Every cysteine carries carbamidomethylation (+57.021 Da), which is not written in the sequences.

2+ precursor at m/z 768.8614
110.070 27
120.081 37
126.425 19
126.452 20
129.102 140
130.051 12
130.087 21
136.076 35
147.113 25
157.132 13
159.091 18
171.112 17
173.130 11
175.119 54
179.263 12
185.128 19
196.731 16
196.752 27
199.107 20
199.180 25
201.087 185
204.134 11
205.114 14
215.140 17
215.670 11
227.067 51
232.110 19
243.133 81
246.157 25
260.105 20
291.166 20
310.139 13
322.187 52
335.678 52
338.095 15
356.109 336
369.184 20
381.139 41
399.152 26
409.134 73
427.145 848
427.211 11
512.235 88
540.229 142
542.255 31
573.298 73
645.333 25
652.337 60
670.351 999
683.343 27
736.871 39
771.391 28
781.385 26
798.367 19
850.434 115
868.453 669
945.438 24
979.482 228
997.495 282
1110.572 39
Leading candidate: (-17.03)-QDEAIEPTPPGQSGK (confidence 0.99)
Modifications: cyclisation to pyroglutamate on the N-terminus
Calculated monoisotopic mass: 1535.7104 Da
Precursor mass error: -1.4 ppm
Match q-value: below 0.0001
Source protein: 5'-nucleotidase (SMACR_07294, A0A8S8ZNS7)
Protein positions: 589-603
Organism: Sordaria macrospora
Precursor neutral mass: 1535.708 Da
Fragment matches: 147.113 y1; 204.134 y2; 291.166 y3; 573.298 y6; 670.351 y7; 335.678 y7++; 771.391 y8; 868.453 y9; 997.495 y10; 1110.572 y11; 227.067 b2; 356.109 b3; 427.145 b4; 540.229 b5; 129.102 y1-H2O; 130.087 y1-NH3; 652.337 y7-H2O; 850.434 y9-H2O; 979.482 y10-H2O; 338.095 b3-H2O; 409.134 b4-H2O; 399.152 a4; 512.235 a5; 157.132 internal AI-CO; 171.112 internal PT-CO; 185.128 internal AI; 199.107 internal PT; 201.087 internal EA; 215.140 internal IE-CO; 243.133 internal IE

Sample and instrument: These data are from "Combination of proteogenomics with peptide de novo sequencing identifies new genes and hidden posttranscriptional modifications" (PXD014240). The analysed material came from Sordaria macrospora. Sample details: strain: R19027 (wild type); genotype: wild type; genome: PRJNA391581; material: mycelium; time: 7 days; medium: BMM liquid medium; method: trypsin digestion, pH 8. Protease: trypsin.